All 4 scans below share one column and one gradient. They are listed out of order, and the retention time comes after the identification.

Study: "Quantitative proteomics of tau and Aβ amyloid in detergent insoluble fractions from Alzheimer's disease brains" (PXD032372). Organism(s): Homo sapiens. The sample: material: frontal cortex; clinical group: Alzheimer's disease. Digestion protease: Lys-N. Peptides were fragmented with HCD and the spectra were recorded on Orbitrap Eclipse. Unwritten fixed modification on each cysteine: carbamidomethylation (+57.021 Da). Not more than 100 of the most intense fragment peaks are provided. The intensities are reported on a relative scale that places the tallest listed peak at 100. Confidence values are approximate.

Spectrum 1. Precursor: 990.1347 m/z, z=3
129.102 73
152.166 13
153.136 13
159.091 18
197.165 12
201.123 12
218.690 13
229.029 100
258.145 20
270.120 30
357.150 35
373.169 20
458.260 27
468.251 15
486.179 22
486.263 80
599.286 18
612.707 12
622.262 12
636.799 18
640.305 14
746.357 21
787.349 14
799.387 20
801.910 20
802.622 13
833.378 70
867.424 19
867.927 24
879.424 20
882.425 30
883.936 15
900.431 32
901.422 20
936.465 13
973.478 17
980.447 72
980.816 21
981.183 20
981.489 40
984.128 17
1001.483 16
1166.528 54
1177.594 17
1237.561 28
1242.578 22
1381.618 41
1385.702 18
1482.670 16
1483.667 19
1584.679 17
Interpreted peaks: y2 at 270.120; y3 at 357.150; y5 at 599.286; y6 at 746.357; y7 at 833.378; y8 at 980.447; y9 at 1166.528; y10 at 1237.561; y12 at 1381.618; y13 at 1482.670; b2 at 258.145; b3 at 373.169; b4 at 486.263; b7 at 799.387; b11(2+) at 636.799; b12 at 1385.702; b4-H2O at 468.251; a4 at 458.260; parent-H2O(3+) at 984.128; Imm-W at 159.091; y13+i at 1483.667
Best candidate: KEDIPSEKSEEITTGSAWFSFLESHN
Confidence: 99%
Competing matches: none
tR = 92.9 min

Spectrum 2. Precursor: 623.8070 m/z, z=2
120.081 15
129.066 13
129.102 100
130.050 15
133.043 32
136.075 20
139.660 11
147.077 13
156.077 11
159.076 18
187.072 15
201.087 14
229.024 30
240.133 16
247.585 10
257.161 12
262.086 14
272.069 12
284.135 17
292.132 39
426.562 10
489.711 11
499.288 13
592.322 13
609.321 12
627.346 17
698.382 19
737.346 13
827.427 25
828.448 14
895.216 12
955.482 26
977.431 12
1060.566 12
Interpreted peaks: y2 at 292.132; b4 at 499.288; b5 at 627.346; b6 at 698.382; b7 at 827.427; b8 at 955.482; b2-H2O at 240.133; Imm-C(cam) at 133.043
Best candidate: KEQIQAEQCL
Confidence: 98%
Competing matches: none
tR = 38.1 min

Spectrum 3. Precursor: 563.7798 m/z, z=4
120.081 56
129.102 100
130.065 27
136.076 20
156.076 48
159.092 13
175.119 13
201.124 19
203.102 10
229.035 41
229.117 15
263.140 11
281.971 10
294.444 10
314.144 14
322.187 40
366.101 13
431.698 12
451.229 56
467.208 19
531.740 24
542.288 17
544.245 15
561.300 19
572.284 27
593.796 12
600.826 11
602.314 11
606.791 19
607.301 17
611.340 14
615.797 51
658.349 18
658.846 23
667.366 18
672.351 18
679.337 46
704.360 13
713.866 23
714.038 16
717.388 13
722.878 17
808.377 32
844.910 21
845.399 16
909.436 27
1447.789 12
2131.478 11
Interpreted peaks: y1 at 175.119; y2 at 322.187; y3 at 451.229; y5 at 679.337; y6 at 808.377; y7 at 909.436; b9(2+) at 572.284; b10(2+) at 615.797; b11(2+) at 672.351; b12(2+) at 722.878; b14(2+) at 844.910; b10-H2O(2+) at 606.791; b12-H2O(2+) at 713.866; internal SL at 201.124; internal DL at 229.117; Imm-F at 120.081
Best candidate: KVDLENRCQSLTEDLEFR
Confidence: 99%
Competing matches: none
tR = 65.3 min

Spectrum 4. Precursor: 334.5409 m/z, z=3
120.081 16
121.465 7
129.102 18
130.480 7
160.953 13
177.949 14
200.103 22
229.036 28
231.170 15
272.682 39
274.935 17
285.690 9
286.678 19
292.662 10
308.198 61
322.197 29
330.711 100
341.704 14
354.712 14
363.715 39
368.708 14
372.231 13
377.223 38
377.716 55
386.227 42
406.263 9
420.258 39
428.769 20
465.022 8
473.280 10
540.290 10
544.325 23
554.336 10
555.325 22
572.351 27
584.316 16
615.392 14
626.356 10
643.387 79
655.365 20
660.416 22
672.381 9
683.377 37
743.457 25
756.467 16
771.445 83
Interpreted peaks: y2 at 231.170; b3 at 372.231; b4 at 473.280; b5 at 572.351; b5(2+) at 286.678; b6 at 643.387; b6(2+) at 322.197; b7 at 771.445; b7(2+) at 386.227; b5-H2O at 554.336; b5-NH3 at 555.325; b6-NH3 at 626.356; b7-H2O(2+) at 377.223; b7-NH3(2+) at 377.716; a6 at 615.392
Best candidate: KRSTVAQLV
Confidence: 99%
Competing matches: none
tR = 29.0 min